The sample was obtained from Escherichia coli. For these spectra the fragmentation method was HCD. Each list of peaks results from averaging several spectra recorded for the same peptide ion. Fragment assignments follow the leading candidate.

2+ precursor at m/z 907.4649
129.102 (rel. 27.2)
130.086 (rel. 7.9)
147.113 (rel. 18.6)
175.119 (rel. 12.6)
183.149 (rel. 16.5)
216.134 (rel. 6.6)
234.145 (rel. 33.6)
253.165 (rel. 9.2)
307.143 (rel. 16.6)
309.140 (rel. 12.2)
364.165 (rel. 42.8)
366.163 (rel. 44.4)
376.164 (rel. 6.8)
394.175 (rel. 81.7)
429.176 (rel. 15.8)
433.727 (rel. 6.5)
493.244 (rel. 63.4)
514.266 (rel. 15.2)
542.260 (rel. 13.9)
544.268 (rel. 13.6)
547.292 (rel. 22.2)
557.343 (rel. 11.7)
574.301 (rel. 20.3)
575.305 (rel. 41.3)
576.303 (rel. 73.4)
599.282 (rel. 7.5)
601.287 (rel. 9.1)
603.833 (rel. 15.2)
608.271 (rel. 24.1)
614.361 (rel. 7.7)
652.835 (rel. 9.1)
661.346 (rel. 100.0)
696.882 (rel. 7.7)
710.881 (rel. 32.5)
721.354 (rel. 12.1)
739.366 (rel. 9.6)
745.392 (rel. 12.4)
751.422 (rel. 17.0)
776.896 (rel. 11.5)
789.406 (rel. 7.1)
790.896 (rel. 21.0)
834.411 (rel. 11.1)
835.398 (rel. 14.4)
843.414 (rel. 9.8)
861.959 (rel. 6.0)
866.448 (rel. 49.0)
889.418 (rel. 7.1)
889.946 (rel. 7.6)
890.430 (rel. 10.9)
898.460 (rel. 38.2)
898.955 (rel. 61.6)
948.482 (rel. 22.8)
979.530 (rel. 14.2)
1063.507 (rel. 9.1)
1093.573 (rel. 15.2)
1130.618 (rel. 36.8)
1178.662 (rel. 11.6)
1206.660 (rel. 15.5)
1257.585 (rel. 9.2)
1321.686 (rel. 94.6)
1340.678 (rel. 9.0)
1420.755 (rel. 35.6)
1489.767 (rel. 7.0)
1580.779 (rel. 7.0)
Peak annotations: 147.113 y1; 234.145 y2; 394.175 y3; 493.244 y4; 608.271 y5; 721.354 y6; 835.398 y7; 948.482 y8; 1063.507 y9; 1257.585 y11; 557.343 b5; 614.361 b6; 751.422 b7; 866.448 b8; 433.727 b8^2; 979.530 b9; 1093.573 b10; 547.292 b10^2; 1206.660 b11; 603.833 b11^2; 1321.686 b12; 661.346 b12^2; 1420.755 b13; 710.881 b13^2; 1580.779 b14; 790.896 b14^2; 834.411 b15^2; 129.102 y1-H2O; 130.086 y1-NH3; 216.134 y2-H2O; 376.164 y3-H2O; 253.165 b2-NH3; 652.835 b12-NH3^2; 1178.662 a11; 898.460 precursor-H2O^2; 898.955 precursor-NH3^2
Proposed sequence: IRSTVGHDLNLDVC[Carbamidomethyl]SK
Conf.: very strong, 99%
Molecular formula: C75H128N24O26S
Matched intensity: 65%
Backbone bonds with an ion: 11 of 15
Protein: Large ribosomal subunit protein bL31 (rpmE, P0A7M9)
Taxon: Escherichia coli